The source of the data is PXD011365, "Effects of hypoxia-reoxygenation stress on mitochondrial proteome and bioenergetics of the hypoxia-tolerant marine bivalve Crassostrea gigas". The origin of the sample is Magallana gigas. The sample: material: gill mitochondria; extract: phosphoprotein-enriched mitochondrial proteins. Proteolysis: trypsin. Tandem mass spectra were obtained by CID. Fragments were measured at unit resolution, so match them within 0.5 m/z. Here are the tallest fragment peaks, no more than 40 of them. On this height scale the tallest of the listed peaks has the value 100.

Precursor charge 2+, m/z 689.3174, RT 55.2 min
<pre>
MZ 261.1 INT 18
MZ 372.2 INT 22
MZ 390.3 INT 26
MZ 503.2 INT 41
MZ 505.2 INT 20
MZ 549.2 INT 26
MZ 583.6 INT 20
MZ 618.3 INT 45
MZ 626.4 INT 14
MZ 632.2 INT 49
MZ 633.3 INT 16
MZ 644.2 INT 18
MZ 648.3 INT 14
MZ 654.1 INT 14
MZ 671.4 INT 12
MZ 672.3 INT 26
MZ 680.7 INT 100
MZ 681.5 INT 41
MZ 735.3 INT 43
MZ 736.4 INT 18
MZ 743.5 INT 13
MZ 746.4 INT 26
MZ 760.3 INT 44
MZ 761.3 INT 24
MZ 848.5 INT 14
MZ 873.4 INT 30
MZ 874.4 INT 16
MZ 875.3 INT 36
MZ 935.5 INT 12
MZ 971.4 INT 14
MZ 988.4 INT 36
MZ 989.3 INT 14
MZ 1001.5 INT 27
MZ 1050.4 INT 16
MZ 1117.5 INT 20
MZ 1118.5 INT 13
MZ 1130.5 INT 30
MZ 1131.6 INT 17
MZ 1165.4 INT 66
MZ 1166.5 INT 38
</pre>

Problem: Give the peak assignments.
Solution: 261.1 y2, 390.3 y3, 503.2 y4, 632.2 y5, 760.3 y6, 873.4 y7, 1001.5 y8, 1130.5 y9, 505.2 b4, 618.3 b5, 746.4 b6, 875.3 b7, 988.4 b8, 1117.5 b9, 971.4 b8-NH3, 680.7 precursor-H2O++, 633.3 y5 iso1, 761.3 y6 iso1, 874.4 y7 iso1, 989.3 b8 iso1, 1118.5 b9 iso1, 1131.6 y9 iso1

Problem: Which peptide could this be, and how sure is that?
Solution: SC(cam)EQLQELENK 99%

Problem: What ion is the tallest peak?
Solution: Identity of m/z 680.7: precursor-H2O++ - the whole peptide after loss of water.

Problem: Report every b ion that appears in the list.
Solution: b4, b5, b6, b7, b8 and b9.

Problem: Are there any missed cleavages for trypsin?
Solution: Zero.